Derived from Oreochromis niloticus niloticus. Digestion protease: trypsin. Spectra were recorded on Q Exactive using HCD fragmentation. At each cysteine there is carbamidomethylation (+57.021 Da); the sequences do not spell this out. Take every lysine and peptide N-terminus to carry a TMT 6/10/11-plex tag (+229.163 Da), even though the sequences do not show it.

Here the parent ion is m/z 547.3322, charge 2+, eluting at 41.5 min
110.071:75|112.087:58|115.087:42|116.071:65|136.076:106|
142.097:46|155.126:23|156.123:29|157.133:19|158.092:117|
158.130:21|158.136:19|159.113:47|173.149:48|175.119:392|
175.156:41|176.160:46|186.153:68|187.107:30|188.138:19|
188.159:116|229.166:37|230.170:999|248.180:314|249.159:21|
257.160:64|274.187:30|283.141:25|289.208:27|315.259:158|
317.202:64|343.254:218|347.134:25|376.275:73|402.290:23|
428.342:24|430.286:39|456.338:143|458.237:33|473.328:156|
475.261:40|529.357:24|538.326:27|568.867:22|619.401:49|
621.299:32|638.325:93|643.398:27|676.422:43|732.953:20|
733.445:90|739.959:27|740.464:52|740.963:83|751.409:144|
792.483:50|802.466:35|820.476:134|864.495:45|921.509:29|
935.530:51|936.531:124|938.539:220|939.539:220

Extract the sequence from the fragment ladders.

Neutral precursor mass: 1092.650 Da, from m/z 547.3322 at charge 2+.

y ladder from the C-terminus, baseline water + proton = 19.018:
y1 175.119: +156.101 = R
y2 274.187: +99.068 = V
y? 475.261: +201.074 = possibly N + S
y? 638.325: +163.064 = Y
y? 751.409: +113.084 = L/I
Interval from the last y ion to the full peptide (MH+): 342.25 = L/I with the terminal +229.16

b ions, from the N-terminus, starting at a proton (1.007):
b1 343.254: +342.247 = L/I with the terminal +229.16
b2 456.338: +113.084 = L/I
b3 619.401: +163.063 = Y
b4 676.422: +57.021 = G
b5 733.445: +57.023 = G
b6 820.476: +87.031 = S
The gap from the last b ion to the whole peptide (MH+, less water) is 255.17, which corresponds to possibly R + V

Result: IIYGGSVR, 1092.649 Da (calculated). Note that the steps do not separate L from I.

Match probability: 99%
Ion assignments: 230.170 (tag ion) | 175.119 (y1) | 343.254 (b1) | 315.259 (a1) | 751.409 (y7) | 456.338 (b2) | 820.476 (b6) | 158.092 (y1-NH3) | 136.076 (immonium Y) | 638.325 (y6) | 733.445 (b5) | 257.160 (y2-NH3) | 112.087 (immonium R-NH3) | 792.483 (a6) | 619.401 (b3) | 676.422 (b4) | 475.261 (y5) | 802.466 (b6-H2O) | 458.237 (y5-NH3) | 621.299 (y6-NH3) | 274.187 (y2) | 538.326 (parent-H2O^2) | 428.342 (a2)